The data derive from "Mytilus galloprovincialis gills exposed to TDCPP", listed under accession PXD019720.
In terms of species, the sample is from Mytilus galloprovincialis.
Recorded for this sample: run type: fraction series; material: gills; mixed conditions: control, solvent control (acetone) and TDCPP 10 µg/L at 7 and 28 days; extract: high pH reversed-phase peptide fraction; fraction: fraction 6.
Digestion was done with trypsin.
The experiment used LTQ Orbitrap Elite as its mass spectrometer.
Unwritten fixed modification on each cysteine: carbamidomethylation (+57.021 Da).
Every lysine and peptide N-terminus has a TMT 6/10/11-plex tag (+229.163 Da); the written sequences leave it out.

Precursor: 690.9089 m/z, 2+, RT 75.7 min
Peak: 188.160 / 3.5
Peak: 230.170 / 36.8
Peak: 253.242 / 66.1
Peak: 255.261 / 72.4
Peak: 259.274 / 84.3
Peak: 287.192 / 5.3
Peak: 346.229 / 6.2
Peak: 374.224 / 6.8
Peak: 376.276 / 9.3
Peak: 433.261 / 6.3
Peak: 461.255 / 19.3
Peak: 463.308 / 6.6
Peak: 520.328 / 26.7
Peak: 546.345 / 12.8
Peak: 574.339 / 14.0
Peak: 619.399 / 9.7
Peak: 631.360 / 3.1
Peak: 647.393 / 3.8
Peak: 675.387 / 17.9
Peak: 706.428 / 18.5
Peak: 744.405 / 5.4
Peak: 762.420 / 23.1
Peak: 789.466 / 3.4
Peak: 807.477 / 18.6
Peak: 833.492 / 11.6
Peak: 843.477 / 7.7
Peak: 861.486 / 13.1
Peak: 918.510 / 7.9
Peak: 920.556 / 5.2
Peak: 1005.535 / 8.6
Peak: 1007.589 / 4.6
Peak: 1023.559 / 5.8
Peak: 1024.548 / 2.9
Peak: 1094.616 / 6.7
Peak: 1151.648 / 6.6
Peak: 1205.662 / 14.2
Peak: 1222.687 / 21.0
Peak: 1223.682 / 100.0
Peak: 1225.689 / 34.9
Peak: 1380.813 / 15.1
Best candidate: GSSLTSVGSK, probability 99%
Mods: only the fixed ones
Chemical formula: C53[13C]8H107N13[15N]2O20
Precursor error: +0.5 ppm
Bond coverage: 9 of 9
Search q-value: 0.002
Protein's organism: Mytilus galloprovincialis
Specificity: one end was not made by the enzyme
Stretches of unproven order: none
Fragment annotation: tag ion 230.170, y(3) 520.328, b(6) 762.420, b(3) 461.255, y(6) 807.477, y(5) 706.428, b(5) 675.387, prec 1380.813, b(4) 574.339, b(7) 861.486, a(4) 546.345, a(7) 833.492, y(4) 619.399, y(1) 376.276, b(9) 1005.535, b(8) 918.510, b(7)-H2O 843.477, b(2) 374.224, y(9) 1094.616, y(2) 463.308, a(3) 433.261, a(2) 346.229, b(6)-H2O 744.405, b(1) 287.192, y(7) 920.556, y(8) 1007.589, a(5) 647.393, y(6)-H2O 789.466